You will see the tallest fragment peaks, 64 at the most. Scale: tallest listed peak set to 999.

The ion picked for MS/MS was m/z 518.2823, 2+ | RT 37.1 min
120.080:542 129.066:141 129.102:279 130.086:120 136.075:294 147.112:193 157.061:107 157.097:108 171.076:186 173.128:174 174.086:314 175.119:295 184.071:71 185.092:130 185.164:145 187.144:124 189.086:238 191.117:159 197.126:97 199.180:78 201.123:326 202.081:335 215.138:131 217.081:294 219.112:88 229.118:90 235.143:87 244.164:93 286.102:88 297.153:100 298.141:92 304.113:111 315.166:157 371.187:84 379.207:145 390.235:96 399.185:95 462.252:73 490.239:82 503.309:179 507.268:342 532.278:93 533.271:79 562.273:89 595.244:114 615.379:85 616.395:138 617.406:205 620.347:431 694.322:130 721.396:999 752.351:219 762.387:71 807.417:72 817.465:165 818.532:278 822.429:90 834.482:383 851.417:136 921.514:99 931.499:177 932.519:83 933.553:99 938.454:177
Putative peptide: NSLTIQFGR [99%]
Modifications: none | Elemental formula: C45H74N14O14 | Matched intensity: 49% | Bond coverage: 7 of 8 | Protein match: TIP41-like protein (C02C2.6, P34274) | Location: 76-84 | Precursor neutral mass: 1034.550 Da | Order taken from the database: F7-G8
Matched peaks: 175.12 (y1) | 379.21 (y3) | 507.27 (y4) | 620.35 (y5) | 721.40 (y6) | 834.48 (y7) | 921.51 (y8) | 202.08 (b2) | 315.17 (b3) | 490.24 (y4-NH3) | 817.47 (y7-NH3) | 184.07 (b2-H2O) | 297.15 (b3-H2O) | 298.14 (b3-NH3) | 399.19 (b4-NH3) | 174.09 (a2) | 173.13 (SL-CO internal) | 187.14 (LT-CO internal) | 197.13 (LT-H2O internal) | 201.12 (SL internal) | 215.14 (LT internal) | 120.08 (immonium F)

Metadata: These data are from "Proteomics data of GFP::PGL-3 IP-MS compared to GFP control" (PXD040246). The sample derives from Caenorhabditis elegans. Experimental condition: material: embryos; treatment: heat stress (26 °C); extract: GFP-Trap immunoprecipitation. Proteins were cut into peptides with trypsin. MS/MS on Orbitrap Exploris 480, fragmentation by HCD.